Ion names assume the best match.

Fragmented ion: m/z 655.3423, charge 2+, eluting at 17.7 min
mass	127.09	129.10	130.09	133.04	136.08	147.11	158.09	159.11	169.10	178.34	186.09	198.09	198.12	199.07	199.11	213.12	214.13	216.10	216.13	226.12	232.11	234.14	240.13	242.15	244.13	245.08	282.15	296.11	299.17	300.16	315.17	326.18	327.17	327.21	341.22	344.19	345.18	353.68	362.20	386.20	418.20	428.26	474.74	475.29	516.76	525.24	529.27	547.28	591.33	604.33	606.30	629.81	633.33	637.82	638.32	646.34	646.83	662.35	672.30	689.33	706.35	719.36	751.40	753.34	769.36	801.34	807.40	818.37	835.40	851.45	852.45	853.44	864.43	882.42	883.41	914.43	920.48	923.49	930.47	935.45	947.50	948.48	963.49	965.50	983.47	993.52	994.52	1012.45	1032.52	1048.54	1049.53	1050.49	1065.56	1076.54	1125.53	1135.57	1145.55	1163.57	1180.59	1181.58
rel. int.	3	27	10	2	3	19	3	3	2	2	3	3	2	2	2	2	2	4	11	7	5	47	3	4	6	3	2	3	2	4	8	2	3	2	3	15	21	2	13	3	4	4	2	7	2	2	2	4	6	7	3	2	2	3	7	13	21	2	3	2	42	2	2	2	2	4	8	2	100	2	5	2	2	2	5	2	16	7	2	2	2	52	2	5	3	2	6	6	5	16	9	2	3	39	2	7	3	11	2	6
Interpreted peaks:
835.40,b6
948.48,b7
234.14,y2
706.35,b5
1076.54,b8
129.10,y1-H2O
345.18,y3-NH3
646.83,precursor-NH3^2
147.11,y1
1048.54,a8
920.48,a7
344.19,y3-H2O
646.34,precursor-H2O^2
362.20,y3
1163.57,b9
216.13,y2-H2O
130.09,y1-NH3
807.40,a6
604.33,y5
1135.57,a9
475.29,y4
591.33,b4
216.10,int(QS)
418.20,b6^2
242.15,int(IQ)
428.26,b3
198.09,int(QS-H2O)
245.08,int(DE)
983.47,y8
1145.55,b9-H2O
136.08,imm(Y)
474.74,b7^2
353.68,b5^2
327.21,b2
719.36,y6
818.37,b6-NH3
689.33,b5-NH3
214.13,b1
930.47,b7-H2O
882.42,y7
Top hit: [Carbamidomethyl]-RLTYDEIQSK (0.80)
Observed mass: 1308.670 Da

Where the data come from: The sample is from Arabidopsis thaliana. The sample: material: whole seedlings; time: 11 days old. The protease here was trypsin. Instrument and fragmentation method: Orbitrap Fusion Lumos, HCD.